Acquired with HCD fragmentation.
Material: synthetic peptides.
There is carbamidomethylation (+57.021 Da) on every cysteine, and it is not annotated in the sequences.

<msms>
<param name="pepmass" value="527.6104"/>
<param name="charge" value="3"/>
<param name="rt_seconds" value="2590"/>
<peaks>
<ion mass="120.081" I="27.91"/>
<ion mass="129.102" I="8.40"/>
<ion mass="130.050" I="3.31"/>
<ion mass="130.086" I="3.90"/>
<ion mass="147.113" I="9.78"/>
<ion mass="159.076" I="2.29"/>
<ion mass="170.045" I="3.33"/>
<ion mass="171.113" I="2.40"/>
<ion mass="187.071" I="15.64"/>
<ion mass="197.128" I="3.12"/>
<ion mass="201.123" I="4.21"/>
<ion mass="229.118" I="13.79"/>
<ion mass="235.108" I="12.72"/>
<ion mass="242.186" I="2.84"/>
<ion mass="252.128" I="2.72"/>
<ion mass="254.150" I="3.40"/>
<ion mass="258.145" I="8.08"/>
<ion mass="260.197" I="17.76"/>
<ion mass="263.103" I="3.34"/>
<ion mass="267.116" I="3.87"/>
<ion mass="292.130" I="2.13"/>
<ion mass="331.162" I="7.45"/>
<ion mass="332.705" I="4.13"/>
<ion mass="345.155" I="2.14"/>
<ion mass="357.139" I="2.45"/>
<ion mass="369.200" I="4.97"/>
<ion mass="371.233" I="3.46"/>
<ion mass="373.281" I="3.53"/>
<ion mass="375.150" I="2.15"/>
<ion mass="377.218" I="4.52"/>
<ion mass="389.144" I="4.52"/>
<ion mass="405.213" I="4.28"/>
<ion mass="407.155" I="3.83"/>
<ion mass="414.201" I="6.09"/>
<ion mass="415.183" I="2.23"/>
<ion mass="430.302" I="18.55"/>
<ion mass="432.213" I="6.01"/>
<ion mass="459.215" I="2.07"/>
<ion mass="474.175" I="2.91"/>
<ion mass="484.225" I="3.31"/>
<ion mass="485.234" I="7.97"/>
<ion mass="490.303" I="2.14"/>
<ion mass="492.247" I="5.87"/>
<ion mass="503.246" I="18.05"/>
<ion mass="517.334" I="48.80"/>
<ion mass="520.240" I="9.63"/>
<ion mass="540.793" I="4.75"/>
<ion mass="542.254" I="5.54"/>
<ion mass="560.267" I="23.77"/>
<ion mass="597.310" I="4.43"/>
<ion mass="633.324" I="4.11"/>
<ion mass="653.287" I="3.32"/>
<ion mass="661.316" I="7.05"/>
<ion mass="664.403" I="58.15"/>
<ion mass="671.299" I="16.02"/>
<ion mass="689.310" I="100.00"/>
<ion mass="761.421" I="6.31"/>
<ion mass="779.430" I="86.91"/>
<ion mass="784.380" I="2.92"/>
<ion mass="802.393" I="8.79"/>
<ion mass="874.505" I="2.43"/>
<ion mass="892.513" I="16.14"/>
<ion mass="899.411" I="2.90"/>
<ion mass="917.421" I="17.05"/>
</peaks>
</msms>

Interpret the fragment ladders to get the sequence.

The precursor ion (m/z 527.6104, charge 3+) has a neutral mass of 1579.809 Da.

From the C-terminus, the y series, with water plus one proton (19.018) as its origin:
y1 147.113: +128.095 = K
y2 260.197: +113.084 = L/I
y3 373.281: +113.084 = L/I
y4 430.302: +57.021 = G
y5 517.334: +87.032 = S
y6 664.403: +147.069 = F
y7 779.430: +115.027 = D
y8 892.513: +113.083 = L/I
From the final y ion to the whole peptide (MH+): 688.30 = an unread stretch

b series, N-terminal residue first, counted from a proton (1.007):
b 331.162: +330.155 = an unread stretch
b 432.213: +101.051 = T
b 503.246: +71.033 = A
b 560.267: +57.021 = G
b 689.310: +129.043 = E
b 802.393: +113.083 = L/I
b 917.421: +115.028 = D

Combined: [330.155 Da]TAGELDFSGLLK. These steps give only the mass of each gap. L stands for leucine or isoleucine, which have the same mass.

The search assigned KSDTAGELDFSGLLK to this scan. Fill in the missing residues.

330.155: KSD, 330.154 by calculation
Calculated mass 1579.809 Da; observed 1579.809 Da.

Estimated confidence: confident, 99%
Assigned peaks: 120.081 [immonium F]; 129.102 [y1-H2O]; 130.086 [y1-NH3]; 147.113 [y1]; 159.076 [int GE-CO]; 171.113 [int GL]; 187.071 [int GE]; 201.123 [int LD-CO]; 229.118 [int LD]; 235.108 [int FS]; 242.186 [y2-H2O]; 252.128 [b5(2+)]; 258.145 [int SGL]; 260.197 [y2]; 263.103 [int DF]; 292.130 [int FSG]; 331.162 [b3]; 332.705 [y6(2+)]; 345.155 [b7(2+)]; 373.281 [y3]; 375.150 [int SDTA]; 405.213 [int FSGL]; 407.155 [int DFSG]; 414.201 [b4-H2O]; 415.183 [b4-NH3]; 430.302 [y4]; 432.213 [b4]; 459.215 [b9(2+)]; 485.234 [b5-H2O]; 503.246 [b5]; 517.334 [y5]; 542.254 [b6-H2O]; 560.267 [b6]; 661.316 [b13(2+)]; 664.403 [y6]; 671.299 [b7-H2O]; 689.310 [b7]; 761.421 [y7-H2O]; 779.430 [y7]; 784.380 [b8-H2O]; 802.393 [b8]; 874.505 [y8-H2O]; 892.513 [y8]; 899.411 [b9-H2O]; 917.421 [b9]